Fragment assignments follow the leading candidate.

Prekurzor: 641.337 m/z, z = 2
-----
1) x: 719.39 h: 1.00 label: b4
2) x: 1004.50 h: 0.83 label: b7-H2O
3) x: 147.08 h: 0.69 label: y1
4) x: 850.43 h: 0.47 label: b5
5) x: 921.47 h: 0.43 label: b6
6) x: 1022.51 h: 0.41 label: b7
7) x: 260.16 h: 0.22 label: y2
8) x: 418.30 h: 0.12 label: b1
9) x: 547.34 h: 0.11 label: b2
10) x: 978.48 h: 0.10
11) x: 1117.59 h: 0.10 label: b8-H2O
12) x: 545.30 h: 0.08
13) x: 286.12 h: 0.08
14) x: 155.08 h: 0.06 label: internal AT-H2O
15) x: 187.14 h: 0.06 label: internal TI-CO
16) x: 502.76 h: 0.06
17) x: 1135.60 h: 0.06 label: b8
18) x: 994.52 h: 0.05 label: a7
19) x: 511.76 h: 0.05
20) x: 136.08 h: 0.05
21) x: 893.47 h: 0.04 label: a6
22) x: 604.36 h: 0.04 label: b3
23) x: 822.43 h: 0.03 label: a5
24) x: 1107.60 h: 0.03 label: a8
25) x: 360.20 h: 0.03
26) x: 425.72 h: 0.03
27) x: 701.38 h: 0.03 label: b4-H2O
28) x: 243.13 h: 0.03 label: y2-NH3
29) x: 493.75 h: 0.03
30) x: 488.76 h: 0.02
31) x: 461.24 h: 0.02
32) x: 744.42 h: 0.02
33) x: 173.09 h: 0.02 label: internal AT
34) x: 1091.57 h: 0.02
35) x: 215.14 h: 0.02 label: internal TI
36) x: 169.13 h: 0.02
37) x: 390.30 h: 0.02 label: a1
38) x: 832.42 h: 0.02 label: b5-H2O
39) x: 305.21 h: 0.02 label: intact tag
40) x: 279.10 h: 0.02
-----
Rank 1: (tmtpro)-LEGDMATIQ
Estimated probability: 99%
Molecular formula: C48[13C]7H93N11[15N]2O19S; Theoretical neutral mass: 1280.6607 Da; From protein: V-type proton ATPase catalytic subunit A (Atp6v1a, P50516); Residues whose order the peaks leave open: none

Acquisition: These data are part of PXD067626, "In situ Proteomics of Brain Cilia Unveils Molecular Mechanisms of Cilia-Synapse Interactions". The origin of the sample is Mus musculus. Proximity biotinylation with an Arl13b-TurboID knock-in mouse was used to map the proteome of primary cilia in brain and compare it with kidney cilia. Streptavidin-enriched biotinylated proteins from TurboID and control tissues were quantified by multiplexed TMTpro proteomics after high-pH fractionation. The sample: extract: streptavidin-enriched biotinylated proteins; fraction: fraction 2. The digest was prepared with trypsin. Precursors were fragmented using HCD.